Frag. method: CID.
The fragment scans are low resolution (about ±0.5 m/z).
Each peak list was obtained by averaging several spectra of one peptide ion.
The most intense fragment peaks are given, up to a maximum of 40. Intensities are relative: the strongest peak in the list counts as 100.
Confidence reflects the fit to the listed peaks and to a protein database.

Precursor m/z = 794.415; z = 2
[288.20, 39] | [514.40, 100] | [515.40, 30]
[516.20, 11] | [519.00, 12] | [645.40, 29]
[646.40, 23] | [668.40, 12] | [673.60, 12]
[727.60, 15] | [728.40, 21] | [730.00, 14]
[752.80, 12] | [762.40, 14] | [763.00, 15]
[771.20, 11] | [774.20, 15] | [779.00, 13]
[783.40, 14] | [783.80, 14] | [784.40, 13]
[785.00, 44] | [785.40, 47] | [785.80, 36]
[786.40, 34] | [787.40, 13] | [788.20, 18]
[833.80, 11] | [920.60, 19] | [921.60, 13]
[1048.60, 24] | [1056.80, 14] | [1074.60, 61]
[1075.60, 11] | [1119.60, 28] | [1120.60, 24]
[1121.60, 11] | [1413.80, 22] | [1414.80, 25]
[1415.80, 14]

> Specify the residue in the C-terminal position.
R, that is, arginine.

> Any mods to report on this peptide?
Yes. Modification(s): oxidation on M8.

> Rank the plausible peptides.
LELIAQQM[Oxidation]MPEIR
Certainty: fairly high, 95%

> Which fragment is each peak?
288.20 [y(2)], 514.40 [y(4)], 645.40 [y(5)], 920.60 [y(7)], 1048.60 [y(8)], 1119.60 [y(9)], 673.60 [y(11)++], 668.40 [b(6)], 1074.60 [b(9)], 1413.80 [b(12)], 785.40 [precursor-H2O++], 515.40 [y(4) M+1], 921.60 [y(7) M+1], 1075.60 [b(9) M+1], 1120.60 [y(9) M+1]

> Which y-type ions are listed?
y2, y4, y5, y7, y8, y9 and y11.

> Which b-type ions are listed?
b6, b9 and b12.